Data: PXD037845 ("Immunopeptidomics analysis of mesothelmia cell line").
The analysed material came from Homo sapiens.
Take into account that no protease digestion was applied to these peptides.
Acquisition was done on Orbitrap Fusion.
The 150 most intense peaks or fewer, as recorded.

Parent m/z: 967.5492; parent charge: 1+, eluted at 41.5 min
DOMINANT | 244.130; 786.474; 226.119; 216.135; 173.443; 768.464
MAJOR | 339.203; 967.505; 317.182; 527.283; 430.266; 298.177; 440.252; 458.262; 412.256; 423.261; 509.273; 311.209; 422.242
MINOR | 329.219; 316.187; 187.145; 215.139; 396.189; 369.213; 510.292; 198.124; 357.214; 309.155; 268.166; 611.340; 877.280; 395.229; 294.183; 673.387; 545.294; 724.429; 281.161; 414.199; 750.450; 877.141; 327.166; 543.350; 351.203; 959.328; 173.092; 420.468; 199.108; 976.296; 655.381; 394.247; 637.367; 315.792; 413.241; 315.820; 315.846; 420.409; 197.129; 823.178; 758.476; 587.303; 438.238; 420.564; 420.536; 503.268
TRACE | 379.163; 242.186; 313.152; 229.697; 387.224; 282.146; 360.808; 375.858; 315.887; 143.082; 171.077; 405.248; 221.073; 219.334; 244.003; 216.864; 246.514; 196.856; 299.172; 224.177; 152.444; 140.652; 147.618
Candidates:
1. AATLTSKLY (99%)
Calculated mass: 966.5386 Da
Precursor mass error: +3.4 ppm
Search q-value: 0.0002
Measured neutral mass: 966.542 Da
Order not shown by the fragments: none
Peak identities: 244.130 -> b3+, 786.474 -> b8+, 216.135 -> a3+, 768.464 -> b8-H2O+, 339.203 -> b4-H2O+, 317.182 -> int(TSK), 527.283 -> b6-H2O+, 430.266 -> a5+, 298.177 -> int(TLT-H2O), 440.252 -> b5-H2O+, 458.262 -> b5+, 423.261 -> y3+, 329.219 -> a4+, 316.187 -> int(TLT), 187.145 -> int(TL-CO), 215.139 -> int(TL), 510.292 -> y4+, 357.214 -> b4+, 611.340 -> y5+, 673.387 -> b7+, 545.294 -> b6+, 724.429 -> y6+, 173.092 -> int(AT), 655.381 -> b7-H2O+, 197.129 -> int(TL-H2O), 758.476 -> a8+, 242.186 -> int(KL), 387.224 -> int(ATLT), 143.082 -> b2+, 405.248 -> y3-H2O+, 299.172 -> int(TSK-H2O)